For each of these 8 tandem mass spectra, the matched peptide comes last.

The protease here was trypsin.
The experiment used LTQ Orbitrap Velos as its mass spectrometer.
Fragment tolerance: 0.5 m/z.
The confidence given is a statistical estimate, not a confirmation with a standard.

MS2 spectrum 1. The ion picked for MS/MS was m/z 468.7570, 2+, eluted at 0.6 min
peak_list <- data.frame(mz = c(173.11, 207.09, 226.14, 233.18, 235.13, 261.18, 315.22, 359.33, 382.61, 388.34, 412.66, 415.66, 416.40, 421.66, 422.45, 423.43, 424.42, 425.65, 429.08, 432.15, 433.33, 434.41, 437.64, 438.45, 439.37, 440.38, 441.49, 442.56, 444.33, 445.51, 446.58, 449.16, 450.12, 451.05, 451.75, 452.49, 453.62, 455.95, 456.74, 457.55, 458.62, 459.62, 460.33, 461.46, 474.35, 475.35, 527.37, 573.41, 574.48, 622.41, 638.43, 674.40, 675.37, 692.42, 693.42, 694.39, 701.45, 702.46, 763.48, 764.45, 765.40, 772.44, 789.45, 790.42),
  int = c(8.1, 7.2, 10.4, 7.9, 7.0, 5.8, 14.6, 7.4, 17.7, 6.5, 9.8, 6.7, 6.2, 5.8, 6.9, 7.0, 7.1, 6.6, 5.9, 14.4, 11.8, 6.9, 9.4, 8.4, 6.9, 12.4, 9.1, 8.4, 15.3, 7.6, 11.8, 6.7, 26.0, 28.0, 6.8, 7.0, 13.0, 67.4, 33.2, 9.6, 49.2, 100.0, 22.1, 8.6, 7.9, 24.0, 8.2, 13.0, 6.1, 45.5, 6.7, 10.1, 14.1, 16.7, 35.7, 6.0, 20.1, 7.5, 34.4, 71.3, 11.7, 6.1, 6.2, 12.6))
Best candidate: ATAAFSQIK
Certainty: 99%
Could also be: none in contention
Labelled peaks: b2 at 173.11, b3-H2O at 226.14, b4 at 315.22, y3 at 388.34, b5-H2O at 444.33, precursor-H2O^2 at 459.62, y4 at 475.35, y5 at 622.41, y6 at 693.42, y6+i at 694.39, y7 at 764.45, y7+i at 765.40, b8-H2O at 772.44, b8 at 790.42

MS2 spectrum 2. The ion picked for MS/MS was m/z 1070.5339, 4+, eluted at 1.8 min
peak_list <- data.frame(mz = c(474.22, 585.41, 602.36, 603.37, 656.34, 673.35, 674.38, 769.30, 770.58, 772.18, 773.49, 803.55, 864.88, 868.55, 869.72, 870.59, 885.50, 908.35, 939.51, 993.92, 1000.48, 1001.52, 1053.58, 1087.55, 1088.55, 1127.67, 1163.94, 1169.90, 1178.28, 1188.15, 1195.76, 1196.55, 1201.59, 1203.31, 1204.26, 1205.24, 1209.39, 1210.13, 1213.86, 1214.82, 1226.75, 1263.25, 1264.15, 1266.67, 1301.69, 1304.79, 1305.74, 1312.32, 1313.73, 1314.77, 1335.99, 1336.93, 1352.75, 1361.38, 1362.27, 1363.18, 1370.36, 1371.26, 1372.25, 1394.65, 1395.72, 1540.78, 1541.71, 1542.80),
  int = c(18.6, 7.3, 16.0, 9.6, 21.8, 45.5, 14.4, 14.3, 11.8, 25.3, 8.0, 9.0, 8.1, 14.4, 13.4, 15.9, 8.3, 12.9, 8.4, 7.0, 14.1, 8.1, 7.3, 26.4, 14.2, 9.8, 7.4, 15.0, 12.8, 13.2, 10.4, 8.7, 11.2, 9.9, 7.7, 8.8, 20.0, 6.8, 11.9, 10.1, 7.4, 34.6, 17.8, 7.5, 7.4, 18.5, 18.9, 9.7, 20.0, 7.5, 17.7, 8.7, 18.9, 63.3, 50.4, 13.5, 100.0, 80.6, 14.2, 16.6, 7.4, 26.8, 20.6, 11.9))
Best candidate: C[Carbamidomethyl]GDAQM[Oxidation]LLAEEQTQLAHLNNTAVTIPAATLSDLVAQQAQK
Certainty: 90%
Could also be: none in contention
Labelled peaks: y4 at 474.22, y5-NH3 at 585.41, y5 at 602.36, y6-NH3 at 656.34, y6 at 673.35, y6+i at 674.38, y8 at 885.50, y27^3 at 939.51, y9 at 1000.48, y9+i at 1001.52, y10 at 1087.55, y10+i at 1088.55, y22^2 or b20^2 at 1127.67, b21^2 at 1178.28, b22^2 at 1213.86, b23^2 at 1263.25, y12 at 1301.69, b24-H2O^2 at 1304.79, b24^2 at 1313.73, b25-H2O^2 at 1361.38, b25^2 at 1370.36, y15 at 1540.78, y15+i at 1541.71

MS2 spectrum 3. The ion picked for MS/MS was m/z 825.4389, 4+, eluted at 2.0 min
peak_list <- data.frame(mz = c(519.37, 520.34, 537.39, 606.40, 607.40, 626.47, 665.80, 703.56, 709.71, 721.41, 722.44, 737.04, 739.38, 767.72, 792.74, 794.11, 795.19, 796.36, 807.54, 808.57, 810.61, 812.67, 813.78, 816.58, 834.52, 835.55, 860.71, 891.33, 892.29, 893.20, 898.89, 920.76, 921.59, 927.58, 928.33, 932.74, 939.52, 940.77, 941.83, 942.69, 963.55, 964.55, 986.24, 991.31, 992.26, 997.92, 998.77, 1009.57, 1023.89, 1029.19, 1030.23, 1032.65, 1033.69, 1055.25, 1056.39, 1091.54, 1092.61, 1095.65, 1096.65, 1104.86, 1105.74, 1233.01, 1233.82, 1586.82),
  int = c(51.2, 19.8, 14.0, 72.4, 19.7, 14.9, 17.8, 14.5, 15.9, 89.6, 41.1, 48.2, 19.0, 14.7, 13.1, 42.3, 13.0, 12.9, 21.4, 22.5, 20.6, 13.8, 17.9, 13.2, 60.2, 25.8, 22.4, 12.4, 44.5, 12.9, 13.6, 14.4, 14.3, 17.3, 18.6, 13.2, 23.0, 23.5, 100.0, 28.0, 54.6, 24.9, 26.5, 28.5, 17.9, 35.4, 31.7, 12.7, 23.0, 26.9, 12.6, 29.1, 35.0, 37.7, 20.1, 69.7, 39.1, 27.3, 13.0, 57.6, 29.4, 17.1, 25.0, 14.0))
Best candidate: DVIGQLLAEGVHWPAPVVINVQEIDSPFAGK
Certainty: 99%
Could also be: none in contention
Labelled peaks: y5 at 519.37, y5+i at 520.34, y6 at 606.40, y6+i at 607.40, b6 at 626.47, y7 at 721.41, y7+i at 722.44, b7 at 739.38, b15^2 at 794.11, y15^2 at 808.57, b8 at 810.61, y8 at 834.52, y8+i at 835.55, b17^2 at 892.29, b18-H2O^2 or y18-NH3^2 at 932.74, b9 at 939.52, b18^2 at 941.83, y9 at 963.55, y9+i at 964.55, y28^3 at 991.31, b19^2 at 997.92, y29^3 at 1029.19, b20^2 at 1055.25, y10 at 1091.54, y10+i at 1092.61, b11 at 1095.65, b11+i at 1096.65, b21^2 at 1104.86, b15 at 1586.82

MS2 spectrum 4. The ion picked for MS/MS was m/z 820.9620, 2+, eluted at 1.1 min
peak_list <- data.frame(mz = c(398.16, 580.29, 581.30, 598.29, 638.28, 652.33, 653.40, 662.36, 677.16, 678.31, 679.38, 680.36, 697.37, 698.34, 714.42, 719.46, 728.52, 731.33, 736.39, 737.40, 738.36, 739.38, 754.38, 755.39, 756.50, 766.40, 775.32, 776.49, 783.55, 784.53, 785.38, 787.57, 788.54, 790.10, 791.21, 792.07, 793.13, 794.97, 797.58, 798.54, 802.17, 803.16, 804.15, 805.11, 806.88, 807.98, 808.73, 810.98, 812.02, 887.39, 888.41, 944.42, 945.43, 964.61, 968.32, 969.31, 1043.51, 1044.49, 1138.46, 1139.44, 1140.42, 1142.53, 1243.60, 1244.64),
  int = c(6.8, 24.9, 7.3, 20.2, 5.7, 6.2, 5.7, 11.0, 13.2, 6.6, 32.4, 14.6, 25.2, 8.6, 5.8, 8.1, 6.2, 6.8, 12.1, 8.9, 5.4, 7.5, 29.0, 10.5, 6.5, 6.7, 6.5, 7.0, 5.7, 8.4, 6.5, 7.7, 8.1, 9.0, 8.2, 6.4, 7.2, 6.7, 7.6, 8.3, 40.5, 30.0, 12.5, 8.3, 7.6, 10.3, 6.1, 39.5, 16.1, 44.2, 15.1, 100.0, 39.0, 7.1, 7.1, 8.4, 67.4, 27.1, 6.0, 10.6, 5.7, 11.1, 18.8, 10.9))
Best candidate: GQLVTVVGPITGTVDGK
Certainty: 99%
Could also be: none in contention
Labelled peaks: b4 at 398.16, b6-H2O at 580.29, b6 at 598.29, y7 at 677.16, y7+i at 678.31, b7-H2O at 679.38, b7 at 697.37, b7+i at 698.34, y15^2 at 728.52, b8-H2O at 736.39, b8 at 754.38, b8+i at 755.39, y9 at 887.39, y9+i at 888.41, y10 at 944.42, y10+i at 945.43, b10 at 964.61, y11 at 1043.51, y11+i at 1044.49, y12 at 1142.53, y13 at 1243.60, y13+i at 1244.64

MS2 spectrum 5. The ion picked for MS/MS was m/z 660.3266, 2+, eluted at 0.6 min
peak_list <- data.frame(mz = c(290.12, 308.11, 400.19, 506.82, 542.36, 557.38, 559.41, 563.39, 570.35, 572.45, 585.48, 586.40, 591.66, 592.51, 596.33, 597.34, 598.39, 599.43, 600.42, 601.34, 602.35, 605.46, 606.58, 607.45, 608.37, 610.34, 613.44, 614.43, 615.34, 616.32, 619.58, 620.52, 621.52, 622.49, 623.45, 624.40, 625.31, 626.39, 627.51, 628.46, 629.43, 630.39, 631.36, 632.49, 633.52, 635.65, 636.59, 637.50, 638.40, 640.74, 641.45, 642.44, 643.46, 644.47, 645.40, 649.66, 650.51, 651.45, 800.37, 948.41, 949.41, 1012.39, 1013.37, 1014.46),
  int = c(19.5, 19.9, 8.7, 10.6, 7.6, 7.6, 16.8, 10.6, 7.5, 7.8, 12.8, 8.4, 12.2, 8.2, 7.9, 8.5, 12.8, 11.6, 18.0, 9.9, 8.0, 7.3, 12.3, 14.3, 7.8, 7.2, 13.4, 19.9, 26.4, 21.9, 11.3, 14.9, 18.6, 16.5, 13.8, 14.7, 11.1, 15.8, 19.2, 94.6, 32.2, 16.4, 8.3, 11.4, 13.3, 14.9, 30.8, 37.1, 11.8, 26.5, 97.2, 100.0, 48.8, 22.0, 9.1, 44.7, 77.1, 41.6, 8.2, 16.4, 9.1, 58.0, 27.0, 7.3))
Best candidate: HGIPDEHIVM[Oxidation]R
Certainty: 90%
Could also be: none in contention
Labelled peaks: b3-H2O at 290.12, b3 at 308.11, y8^2 at 506.82, y9^2 at 563.39, y6 at 800.37, y8 at 1012.39, y8+i at 1013.37

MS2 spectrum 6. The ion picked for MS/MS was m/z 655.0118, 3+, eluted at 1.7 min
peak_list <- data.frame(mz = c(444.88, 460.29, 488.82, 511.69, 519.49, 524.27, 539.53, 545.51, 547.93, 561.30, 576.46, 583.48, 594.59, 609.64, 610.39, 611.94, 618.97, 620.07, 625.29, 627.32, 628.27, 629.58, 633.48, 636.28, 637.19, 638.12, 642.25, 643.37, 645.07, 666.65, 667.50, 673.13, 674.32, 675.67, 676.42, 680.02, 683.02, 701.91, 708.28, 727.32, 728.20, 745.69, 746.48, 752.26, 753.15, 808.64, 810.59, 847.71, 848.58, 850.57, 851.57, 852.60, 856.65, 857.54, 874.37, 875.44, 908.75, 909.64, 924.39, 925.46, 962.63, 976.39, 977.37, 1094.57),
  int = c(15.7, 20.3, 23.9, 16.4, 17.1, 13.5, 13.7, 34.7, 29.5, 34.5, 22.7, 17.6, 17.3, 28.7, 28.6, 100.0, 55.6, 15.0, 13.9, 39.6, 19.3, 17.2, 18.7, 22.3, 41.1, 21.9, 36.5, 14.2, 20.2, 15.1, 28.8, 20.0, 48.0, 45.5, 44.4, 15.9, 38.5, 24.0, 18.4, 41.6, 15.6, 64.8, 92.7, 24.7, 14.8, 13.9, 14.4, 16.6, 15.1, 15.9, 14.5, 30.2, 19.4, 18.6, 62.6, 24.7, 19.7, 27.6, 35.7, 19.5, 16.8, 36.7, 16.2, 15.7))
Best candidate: MLVFGQDNAIEALTEAIK
Certainty: 99%
Could also be: none in contention
Labelled peaks: y4 at 460.29, b9^2 at 488.82, b10^2 at 545.51, y5 at 561.30, b11^2 at 609.64, y6 at 674.32, b6 at 676.42, b13^2 at 701.91, y13^2 at 708.28, b14^2 at 752.26, y15^2 at 810.59, b16^2 at 852.60, y8 at 874.37, y8+i at 875.44, b9 at 976.39, b9+i at 977.37

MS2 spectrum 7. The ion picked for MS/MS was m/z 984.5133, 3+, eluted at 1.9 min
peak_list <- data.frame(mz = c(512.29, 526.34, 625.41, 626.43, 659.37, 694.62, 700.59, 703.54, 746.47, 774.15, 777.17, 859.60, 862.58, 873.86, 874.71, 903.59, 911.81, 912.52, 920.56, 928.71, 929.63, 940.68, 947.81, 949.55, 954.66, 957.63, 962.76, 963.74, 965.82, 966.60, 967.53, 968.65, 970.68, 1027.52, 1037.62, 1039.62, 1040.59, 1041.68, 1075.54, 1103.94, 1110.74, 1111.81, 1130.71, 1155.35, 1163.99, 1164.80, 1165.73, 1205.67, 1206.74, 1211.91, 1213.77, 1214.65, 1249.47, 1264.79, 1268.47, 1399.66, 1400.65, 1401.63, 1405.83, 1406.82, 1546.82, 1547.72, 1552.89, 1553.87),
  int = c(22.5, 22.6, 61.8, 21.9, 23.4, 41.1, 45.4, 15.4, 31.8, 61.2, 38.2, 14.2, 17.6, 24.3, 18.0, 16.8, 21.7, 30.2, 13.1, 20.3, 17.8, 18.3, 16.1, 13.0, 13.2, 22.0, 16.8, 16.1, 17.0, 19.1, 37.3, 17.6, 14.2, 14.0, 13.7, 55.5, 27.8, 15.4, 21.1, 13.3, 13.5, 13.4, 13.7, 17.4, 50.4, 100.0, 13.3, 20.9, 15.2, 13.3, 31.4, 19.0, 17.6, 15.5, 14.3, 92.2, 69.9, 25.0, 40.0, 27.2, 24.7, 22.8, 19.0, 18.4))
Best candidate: ALQAAAVPQELISLFPVQSELSFSDYK
Certainty: 90%
Could also be: none in contention
Labelled peaks: y4 at 512.29, b6 at 526.34, b7 at 625.41, b7+i at 626.43, y5 at 659.37, b14-H2O^2 at 694.62, y12^2 at 700.59, b14^2 at 703.54, y6 at 746.47, y13^2 at 774.15, b15^2 at 777.17, y7 at 859.60, y15^2 at 873.86, y9 at 1075.54, b21^2 at 1103.94, y20^2 at 1163.99, b12 at 1205.67, b12+i at 1206.74, b23-H2O^2 at 1211.91, y21^2 at 1213.77, y22^2 at 1249.47, y12 at 1399.66, y12+i at 1400.65, b14 at 1405.83, b14+i at 1406.82, y13 at 1546.82, y13+i at 1547.72, b15 at 1552.89, b15+i at 1553.87

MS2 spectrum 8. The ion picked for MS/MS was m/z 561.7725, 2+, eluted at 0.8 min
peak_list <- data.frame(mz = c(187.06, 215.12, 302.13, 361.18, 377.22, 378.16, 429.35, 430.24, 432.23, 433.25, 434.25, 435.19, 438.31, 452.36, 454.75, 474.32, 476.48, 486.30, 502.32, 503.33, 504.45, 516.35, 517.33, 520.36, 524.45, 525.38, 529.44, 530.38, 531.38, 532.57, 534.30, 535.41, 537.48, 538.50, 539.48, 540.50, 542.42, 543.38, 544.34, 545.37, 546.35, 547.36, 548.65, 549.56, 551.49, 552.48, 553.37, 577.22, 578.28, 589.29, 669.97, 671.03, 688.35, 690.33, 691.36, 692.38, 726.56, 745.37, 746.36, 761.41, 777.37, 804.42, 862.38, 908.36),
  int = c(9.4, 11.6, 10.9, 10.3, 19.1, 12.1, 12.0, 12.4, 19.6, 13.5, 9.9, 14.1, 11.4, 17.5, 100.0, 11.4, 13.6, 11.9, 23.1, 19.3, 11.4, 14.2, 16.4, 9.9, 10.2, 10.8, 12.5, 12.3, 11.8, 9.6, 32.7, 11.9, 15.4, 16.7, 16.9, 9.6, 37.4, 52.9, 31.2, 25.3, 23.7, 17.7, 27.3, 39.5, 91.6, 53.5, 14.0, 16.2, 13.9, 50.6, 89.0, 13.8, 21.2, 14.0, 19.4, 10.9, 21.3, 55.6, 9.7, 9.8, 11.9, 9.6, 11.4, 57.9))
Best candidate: DVYGVDDALR
Certainty: 99%
Could also be: none in contention
Labelled peaks: a2 at 187.06, b2 at 215.12, b3 at 378.16, b4 at 435.19, y8^2 at 454.75, y4 at 474.32, b5 at 534.30, b5+i at 535.41, y5 at 589.29, y6 at 688.35, y7 at 745.37, y7+i at 746.36, y8 at 908.36